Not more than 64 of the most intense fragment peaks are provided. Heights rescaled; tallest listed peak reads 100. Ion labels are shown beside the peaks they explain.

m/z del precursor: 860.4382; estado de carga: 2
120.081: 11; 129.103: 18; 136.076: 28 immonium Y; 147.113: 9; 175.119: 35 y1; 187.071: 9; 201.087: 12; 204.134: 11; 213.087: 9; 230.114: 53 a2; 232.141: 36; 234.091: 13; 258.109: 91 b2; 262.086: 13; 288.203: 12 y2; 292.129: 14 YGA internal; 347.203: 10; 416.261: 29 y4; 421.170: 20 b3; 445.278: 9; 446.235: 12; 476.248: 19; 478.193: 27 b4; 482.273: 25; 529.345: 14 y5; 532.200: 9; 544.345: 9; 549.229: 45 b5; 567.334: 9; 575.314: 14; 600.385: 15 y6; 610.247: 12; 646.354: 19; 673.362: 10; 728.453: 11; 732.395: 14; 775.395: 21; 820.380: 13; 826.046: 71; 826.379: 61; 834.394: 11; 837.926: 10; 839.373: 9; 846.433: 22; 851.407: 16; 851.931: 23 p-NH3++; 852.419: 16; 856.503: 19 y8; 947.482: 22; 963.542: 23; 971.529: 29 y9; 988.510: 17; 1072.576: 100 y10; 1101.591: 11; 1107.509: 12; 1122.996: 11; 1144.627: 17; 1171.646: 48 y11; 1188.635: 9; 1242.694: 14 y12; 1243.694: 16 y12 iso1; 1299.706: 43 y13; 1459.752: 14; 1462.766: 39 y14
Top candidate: (cam)-AEYGAVTDQQALGALR
Probability: 0.65
Other contenders: AE(cam)YGAVTDQQALGALR (0.05)
The fragments leave the site open.
Neutral mass: 1718.862 Da

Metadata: Sample details: organism: Synechococcus; treatment: cyanophage infection. Proteins were subjected to digestion with trypsin. Peptides were fragmented with HCD and the spectra were recorded on Q Exactive.